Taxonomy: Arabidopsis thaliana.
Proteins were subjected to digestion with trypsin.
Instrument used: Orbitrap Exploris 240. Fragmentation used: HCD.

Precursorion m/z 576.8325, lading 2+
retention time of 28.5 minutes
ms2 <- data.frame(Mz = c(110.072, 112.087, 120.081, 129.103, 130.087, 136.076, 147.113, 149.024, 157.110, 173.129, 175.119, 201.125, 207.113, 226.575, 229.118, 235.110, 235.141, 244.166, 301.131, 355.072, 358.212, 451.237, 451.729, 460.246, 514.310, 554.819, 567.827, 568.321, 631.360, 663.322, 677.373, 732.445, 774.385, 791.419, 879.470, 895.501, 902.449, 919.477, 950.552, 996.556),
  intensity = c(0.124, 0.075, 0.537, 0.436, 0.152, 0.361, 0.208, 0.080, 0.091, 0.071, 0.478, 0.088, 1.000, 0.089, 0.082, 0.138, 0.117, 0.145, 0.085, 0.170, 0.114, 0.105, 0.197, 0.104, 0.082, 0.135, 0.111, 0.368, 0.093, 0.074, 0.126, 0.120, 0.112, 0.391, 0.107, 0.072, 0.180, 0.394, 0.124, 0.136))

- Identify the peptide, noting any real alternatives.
  RTYPIFTVR - very strong

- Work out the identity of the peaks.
    112.087 imm(R-NH3)
  120.081 imm(F)
  136.076 imm(Y)
  157.110 y1-H2O
  175.119 y1
  358.212 y3-NH3
  567.827 precursor-H2O^2
  568.321 precursor-NH3^2
  631.360 b5
  732.445 y6
  879.470 b7
  895.501 y7
  996.556 y8

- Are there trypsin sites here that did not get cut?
  Cleavage did not occur after R1; the total is 1.

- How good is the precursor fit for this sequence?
  By calculation the m/z is 576.8298, which means an error of +4.6 ppm.

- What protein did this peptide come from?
  Cytochrome b559 subunit beta (psbF, P62095), residues 5 to 13.

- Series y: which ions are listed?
  y1, y6, y7 and y8.